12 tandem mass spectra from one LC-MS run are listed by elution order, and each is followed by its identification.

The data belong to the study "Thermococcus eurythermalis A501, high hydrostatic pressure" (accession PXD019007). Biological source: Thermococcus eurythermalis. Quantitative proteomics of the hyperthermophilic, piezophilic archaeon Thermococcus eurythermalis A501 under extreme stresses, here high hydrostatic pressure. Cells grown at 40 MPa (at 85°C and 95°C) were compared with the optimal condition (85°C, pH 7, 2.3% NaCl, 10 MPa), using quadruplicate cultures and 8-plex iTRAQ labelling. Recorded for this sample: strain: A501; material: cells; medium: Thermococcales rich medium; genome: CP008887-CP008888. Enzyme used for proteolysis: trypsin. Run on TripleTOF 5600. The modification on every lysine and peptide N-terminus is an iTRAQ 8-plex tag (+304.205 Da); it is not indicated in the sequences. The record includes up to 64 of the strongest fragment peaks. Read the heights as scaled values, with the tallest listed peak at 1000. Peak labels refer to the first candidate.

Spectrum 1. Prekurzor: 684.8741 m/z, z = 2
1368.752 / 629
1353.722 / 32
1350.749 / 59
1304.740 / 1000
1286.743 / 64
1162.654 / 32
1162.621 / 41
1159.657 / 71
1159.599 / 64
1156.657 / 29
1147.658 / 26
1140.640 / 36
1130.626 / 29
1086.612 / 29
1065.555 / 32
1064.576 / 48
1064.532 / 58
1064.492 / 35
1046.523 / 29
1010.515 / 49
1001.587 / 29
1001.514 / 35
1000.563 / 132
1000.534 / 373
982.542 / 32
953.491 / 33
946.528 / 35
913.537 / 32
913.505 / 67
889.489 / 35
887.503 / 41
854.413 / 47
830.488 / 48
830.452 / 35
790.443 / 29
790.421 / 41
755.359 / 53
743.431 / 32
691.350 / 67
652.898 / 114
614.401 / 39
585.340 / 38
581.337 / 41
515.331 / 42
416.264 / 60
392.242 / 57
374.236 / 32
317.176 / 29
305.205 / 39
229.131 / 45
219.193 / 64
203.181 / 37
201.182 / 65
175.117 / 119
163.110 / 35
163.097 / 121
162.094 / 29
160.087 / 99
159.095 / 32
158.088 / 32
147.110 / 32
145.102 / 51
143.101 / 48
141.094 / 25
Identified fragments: y1 175.12, y4 416.26, y5 515.33, y6 614.40, y7 743.43, y8 830.49, b1 392.24, b4 755.36, b5 854.41, b6 953.49, b7 1010.52, y2-NH3 229.13, y9-CH4SO 913.51, b5-CH4SO 790.42, b6-CH4SO 889.49, prec 1368.75
Candidate: SM[+15.9949]SEVVGLAR
Estimated probability: 90%
Calculated monoisotopic mass: 1367.7386 Da
Cleavages seen: 8 of 9
Residues whose order the peaks leave open: L8-A9

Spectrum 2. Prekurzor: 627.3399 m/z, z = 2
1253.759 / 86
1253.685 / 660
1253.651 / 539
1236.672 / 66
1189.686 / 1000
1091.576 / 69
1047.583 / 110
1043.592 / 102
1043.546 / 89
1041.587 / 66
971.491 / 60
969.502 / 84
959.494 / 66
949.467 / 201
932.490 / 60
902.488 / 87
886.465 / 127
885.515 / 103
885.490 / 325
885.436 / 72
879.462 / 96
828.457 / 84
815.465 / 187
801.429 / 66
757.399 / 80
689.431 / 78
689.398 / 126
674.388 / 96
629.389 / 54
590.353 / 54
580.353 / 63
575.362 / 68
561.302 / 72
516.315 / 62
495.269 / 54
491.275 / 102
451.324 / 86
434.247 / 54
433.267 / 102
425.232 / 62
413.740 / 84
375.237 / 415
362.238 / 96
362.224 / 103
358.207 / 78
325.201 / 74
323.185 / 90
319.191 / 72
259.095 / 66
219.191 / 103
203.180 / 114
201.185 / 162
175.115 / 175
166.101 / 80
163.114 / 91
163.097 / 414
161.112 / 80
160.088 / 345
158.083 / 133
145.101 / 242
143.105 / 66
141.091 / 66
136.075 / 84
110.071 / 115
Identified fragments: y3 375.24, y5 561.30, y6 674.39, b1 362.24, b6 879.46, y3-NH3 358.21, b3-CH4SO 516.32, b6-CH4SO 815.47, b7-CH4SO 902.49, prec 1253.69
Candidate: GAM[+15.9949]LADSLR
Estimated probability: 90%
Calculated monoisotopic mass: 1252.6752 Da
Cleavages seen: 4 of 8
Residues whose order the peaks leave open: A2-M3, A5-D6, S7-R9

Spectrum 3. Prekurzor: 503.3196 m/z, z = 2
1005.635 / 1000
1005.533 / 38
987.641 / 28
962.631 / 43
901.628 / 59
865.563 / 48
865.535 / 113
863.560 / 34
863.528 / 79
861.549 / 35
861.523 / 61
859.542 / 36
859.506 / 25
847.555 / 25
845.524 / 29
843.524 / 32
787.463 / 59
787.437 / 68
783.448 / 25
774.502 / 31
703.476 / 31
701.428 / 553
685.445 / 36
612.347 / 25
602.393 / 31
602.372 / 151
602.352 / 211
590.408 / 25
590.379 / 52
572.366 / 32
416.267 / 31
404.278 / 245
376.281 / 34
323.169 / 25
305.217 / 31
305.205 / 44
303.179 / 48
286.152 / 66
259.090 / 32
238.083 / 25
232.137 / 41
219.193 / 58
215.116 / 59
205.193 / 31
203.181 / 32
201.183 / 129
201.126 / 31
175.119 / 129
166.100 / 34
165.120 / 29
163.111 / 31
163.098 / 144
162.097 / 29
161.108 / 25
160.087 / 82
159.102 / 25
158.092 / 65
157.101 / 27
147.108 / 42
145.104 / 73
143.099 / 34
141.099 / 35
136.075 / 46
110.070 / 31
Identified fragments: y1 175.12, y2 232.14, y3 303.18, y4 416.27, y6 602.37, b1 404.28, b3 590.38, b4 703.48, b5 774.50, y1-NH3 158.09, y2-NH3 215.12, y3-NH3 286.15, b3-H2O 572.37, b4-H2O 685.45, a1 376.28, prec 1005.64
Candidate: VVSLAGR
Estimated probability: 99%
Calculated monoisotopic mass: 1004.6285 Da
Cleavages seen: 5 of 6
Residues whose order the peaks leave open: V2-S3

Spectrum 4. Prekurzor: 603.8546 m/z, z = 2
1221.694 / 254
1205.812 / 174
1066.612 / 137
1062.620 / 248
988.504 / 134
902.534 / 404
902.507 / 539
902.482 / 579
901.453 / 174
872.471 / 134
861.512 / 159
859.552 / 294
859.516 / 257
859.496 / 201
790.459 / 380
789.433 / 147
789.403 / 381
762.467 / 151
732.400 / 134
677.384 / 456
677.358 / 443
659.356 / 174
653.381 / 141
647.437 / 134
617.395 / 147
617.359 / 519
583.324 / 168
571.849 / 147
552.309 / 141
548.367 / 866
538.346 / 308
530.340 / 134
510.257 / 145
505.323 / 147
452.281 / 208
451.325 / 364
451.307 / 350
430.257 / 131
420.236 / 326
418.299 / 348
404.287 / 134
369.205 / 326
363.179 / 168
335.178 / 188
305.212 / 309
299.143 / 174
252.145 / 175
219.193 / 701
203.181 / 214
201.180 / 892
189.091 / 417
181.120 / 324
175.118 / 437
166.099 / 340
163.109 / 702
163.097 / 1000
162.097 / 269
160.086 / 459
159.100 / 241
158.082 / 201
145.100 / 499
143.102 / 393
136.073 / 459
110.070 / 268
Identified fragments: y1 175.12, y4 530.34, y5 617.36, y6 732.40, y7 789.40, b1 418.30, b4 677.38, b5 790.46, b4-H2O 659.36, a5 762.47, intact tag 305.21
Candidate: IGDSLIER
Estimated probability: 90%
Calculated monoisotopic mass: 1205.6923 Da
Cleavages seen: 6 of 7
Residues whose order the peaks leave open: I6-E7

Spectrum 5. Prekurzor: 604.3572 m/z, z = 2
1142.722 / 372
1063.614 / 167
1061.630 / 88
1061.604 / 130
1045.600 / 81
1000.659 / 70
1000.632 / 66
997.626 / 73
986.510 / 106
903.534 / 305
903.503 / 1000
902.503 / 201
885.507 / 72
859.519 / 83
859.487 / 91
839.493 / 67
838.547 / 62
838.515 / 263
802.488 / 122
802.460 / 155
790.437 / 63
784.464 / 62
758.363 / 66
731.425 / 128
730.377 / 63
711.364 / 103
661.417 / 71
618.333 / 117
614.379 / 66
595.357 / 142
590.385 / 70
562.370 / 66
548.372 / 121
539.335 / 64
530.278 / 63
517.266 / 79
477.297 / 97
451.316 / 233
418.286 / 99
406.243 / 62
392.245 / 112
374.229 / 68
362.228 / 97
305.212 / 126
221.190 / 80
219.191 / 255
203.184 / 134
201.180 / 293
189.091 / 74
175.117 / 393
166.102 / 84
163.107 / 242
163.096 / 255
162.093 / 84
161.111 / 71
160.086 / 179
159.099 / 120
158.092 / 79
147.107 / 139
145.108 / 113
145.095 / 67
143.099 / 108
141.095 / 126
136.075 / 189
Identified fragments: y1 175.12, y6 618.33, y7 731.43, y8 802.46, b2 477.30, b3 590.39, b4 661.42, y1-NH3 158.09, y5-NH3 530.28, prec-H2O++ 595.36, intact tag 305.21
Candidate: TAIAMGIAR
Estimated probability: 90%
Calculated monoisotopic mass: 1206.7061 Da
Cleavages seen: 5 of 8
Residues whose order the peaks leave open: M5-A8

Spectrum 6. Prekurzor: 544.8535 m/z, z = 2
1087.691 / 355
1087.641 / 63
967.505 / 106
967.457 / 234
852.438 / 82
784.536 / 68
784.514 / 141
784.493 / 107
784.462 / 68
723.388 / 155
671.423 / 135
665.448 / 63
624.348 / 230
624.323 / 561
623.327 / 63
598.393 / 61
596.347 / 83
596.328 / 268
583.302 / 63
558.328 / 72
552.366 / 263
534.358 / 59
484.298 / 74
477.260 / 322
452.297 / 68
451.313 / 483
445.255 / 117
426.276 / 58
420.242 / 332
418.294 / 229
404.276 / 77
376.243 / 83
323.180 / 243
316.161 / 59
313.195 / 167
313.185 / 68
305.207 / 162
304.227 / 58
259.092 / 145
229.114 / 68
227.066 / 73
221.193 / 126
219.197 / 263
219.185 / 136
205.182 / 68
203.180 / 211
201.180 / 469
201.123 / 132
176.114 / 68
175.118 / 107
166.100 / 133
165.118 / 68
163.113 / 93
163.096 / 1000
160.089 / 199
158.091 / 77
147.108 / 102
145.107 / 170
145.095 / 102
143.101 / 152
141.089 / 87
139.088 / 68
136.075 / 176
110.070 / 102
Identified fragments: y1 175.12, y4 445.26, y5 558.33, y6 671.42, b1 418.29, y1-NH3 158.09
Candidate: LILVGNR
Estimated probability: 90%
Calculated monoisotopic mass: 1087.7020 Da
Cleavages seen: 4 of 6
Residues whose order the peaks leave open: V4-N6

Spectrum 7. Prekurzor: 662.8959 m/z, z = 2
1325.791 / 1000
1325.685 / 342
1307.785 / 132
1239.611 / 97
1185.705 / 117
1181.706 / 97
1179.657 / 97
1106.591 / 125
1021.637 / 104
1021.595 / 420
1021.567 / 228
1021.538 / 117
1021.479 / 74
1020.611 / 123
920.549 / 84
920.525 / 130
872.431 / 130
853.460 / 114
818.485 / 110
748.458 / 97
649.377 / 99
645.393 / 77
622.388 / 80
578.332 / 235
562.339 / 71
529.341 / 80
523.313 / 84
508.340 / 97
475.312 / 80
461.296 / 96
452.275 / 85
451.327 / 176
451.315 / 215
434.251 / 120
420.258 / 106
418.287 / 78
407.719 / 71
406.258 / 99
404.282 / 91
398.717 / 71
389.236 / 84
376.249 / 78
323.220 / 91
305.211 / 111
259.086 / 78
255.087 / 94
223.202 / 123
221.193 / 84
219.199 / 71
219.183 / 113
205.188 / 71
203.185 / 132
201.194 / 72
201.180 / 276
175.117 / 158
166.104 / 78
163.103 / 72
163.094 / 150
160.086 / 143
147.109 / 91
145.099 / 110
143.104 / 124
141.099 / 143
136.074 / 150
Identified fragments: y1 175.12, y5 529.34, y8 818.49, b1 406.26, b3 578.33, b4 649.38, b6 853.46, intact tag 305.21
Candidate: TTAAFGLAIR
Estimated probability: 90%
Calculated monoisotopic mass: 1323.7817 Da
Cleavages seen: 7 of 9
Residues whose order the peaks leave open: L7-I9

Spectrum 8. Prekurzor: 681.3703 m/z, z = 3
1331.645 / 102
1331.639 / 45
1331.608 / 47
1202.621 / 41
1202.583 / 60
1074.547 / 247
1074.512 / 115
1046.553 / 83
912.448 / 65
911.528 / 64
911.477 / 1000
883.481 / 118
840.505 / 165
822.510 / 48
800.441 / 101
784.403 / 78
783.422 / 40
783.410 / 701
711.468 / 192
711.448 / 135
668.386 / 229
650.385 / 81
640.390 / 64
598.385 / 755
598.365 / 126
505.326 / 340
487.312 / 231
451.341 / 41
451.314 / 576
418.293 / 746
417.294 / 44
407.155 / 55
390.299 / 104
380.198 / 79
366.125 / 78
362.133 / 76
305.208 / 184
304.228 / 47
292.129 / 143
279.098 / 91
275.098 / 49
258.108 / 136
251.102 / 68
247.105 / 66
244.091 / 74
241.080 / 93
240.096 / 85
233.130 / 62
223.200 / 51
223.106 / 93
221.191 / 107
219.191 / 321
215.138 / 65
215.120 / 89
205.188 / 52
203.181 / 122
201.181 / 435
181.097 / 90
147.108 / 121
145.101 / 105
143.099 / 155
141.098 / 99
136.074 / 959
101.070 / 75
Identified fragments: y1 451.31, y2 598.39, y3 711.47, y4 840.51, b1 418.29, b2 505.33, b3 668.39, b4 783.42, b5 911.48, b6 1074.55, b7 1202.58, b8 1331.65, y4-H2O 822.51, b2-H2O 487.31, b3-H2O 650.39, a1 390.30, a3 640.39, a5 883.48, int(SY-CO) 223.11, int(QE-H2O) 240.10, int(DQ) 244.09, int(SY) 251.10, int(QE) 258.11, int(YD) 279.10, int(QY) 292.13, int(SYD) 366.13, int(YDQ) 407.16, immonium Q 101.07, immonium Y 136.07
Candidate: LSYDQYQEIFK
Estimated probability: 99%
Calculated monoisotopic mass: 2041.0982 Da
Cleavages seen: 10 of 10
Residues whose order the peaks leave open: none

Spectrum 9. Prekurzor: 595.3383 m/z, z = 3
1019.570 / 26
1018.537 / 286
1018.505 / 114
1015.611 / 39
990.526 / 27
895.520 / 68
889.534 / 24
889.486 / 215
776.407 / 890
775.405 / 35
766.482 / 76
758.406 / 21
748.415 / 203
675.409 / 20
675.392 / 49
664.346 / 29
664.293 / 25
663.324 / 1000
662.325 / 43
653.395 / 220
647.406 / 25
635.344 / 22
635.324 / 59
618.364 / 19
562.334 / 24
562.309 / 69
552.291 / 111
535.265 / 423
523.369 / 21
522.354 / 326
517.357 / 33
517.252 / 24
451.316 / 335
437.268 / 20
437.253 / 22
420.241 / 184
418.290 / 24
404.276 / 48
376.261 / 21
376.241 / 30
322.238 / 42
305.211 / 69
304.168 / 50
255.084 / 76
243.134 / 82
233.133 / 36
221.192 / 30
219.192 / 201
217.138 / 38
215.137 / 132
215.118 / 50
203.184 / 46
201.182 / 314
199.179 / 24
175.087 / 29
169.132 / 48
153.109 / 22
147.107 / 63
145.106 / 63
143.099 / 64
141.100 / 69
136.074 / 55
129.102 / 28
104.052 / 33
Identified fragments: y1 451.32, y2 522.35, y3 653.40, y4 766.48, y5 895.52, b1 420.24, b2 535.27, b3 663.32, b4 776.41, b5 889.49, b6 1018.54, b2-H2O 517.25, a3 635.32, a4 748.42, int(IE-CO) 215.14, int(IE) 243.13, immonium M 104.05, intact tag 305.21
Candidate: DDQLIEIMAK
Estimated probability: 99%
Calculated monoisotopic mass: 1783.0011 Da
Cleavages seen: 9 of 9
Residues whose order the peaks leave open: none

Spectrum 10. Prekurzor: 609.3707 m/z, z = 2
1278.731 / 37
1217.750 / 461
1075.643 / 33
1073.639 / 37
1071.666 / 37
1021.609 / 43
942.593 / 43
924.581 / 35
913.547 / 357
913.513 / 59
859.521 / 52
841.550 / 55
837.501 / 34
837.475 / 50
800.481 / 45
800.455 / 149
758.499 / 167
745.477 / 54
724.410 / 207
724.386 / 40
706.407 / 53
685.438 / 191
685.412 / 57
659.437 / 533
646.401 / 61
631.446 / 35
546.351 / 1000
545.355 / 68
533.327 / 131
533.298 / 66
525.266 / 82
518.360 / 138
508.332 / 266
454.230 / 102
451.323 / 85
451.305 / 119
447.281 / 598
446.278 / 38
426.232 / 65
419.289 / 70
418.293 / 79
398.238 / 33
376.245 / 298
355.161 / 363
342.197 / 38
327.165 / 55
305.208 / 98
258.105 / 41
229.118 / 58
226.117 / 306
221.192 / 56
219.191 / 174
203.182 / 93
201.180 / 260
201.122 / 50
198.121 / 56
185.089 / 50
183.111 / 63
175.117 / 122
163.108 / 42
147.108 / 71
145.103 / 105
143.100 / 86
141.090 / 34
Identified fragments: y1 175.12, y6 685.44, y7 800.46, b1 418.29, b2 533.33, b3 646.40, b4 745.48, b5 859.52, b6-NH3 913.51, prec 1217.75
Candidate: LDLVNALR
Estimated probability: 90%
Calculated monoisotopic mass: 1216.7446 Da
Cleavages seen: 6 of 7
Residues whose order the peaks leave open: A6-L7

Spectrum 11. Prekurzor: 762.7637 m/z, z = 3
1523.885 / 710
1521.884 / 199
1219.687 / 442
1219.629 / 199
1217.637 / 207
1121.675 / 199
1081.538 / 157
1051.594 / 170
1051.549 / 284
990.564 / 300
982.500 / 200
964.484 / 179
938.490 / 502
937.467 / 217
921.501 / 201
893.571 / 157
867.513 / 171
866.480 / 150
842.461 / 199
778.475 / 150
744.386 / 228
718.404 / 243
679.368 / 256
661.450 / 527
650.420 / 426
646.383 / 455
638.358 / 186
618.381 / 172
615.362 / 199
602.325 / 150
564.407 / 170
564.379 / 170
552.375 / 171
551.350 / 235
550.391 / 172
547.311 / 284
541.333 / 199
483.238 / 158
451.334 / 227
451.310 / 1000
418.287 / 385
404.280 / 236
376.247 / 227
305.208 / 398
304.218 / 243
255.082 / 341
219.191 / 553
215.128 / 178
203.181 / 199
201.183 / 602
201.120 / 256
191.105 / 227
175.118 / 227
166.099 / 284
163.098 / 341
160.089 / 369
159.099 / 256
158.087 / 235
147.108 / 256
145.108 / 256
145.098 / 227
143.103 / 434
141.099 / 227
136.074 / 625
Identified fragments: y1 451.31, y2 564.41, b3 679.37, b6 982.50, b7 1081.54, b6-H2O 964.48, intact tag 305.21
Candidate: NM[+15.9949]LSESVEAISLQIK
Estimated probability: 90%
Calculated monoisotopic mass: 2285.2762 Da
Cleavages seen: 5 of 14
Residues whose order the peaks leave open: N1-L3, S4-S6, E8-Q13

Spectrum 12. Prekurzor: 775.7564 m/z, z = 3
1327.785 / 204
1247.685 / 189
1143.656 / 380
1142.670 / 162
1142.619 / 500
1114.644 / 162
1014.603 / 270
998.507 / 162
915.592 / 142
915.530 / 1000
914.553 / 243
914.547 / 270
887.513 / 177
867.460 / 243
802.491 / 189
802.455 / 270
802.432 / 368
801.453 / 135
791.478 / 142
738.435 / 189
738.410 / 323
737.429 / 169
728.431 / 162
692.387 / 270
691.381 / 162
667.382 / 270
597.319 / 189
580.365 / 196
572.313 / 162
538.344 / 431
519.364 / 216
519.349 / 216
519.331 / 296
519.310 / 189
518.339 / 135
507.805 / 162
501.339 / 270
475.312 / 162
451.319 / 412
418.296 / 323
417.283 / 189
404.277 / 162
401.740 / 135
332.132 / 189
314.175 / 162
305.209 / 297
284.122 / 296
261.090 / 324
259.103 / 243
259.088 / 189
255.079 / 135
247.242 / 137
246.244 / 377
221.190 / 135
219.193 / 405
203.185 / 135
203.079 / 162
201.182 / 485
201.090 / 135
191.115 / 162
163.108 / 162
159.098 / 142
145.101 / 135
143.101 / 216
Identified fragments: y1 451.32, y2 538.34, y3 667.38, y4 738.44, y5 867.46, y6 998.51, b1 418.30, b2 519.35, b5 802.46, b6 915.53, b7 1014.60, b8 1143.66, b10 1327.79, b2-H2O 501.34, int(PEG) 284.12, intact tag 305.21
Candidate: ITPEGLVEIAMEAESK
Estimated probability: 90%
Calculated monoisotopic mass: 2324.2759 Da
Cleavages seen: 12 of 15
Residues whose order the peaks leave open: P3-G5, I9-A10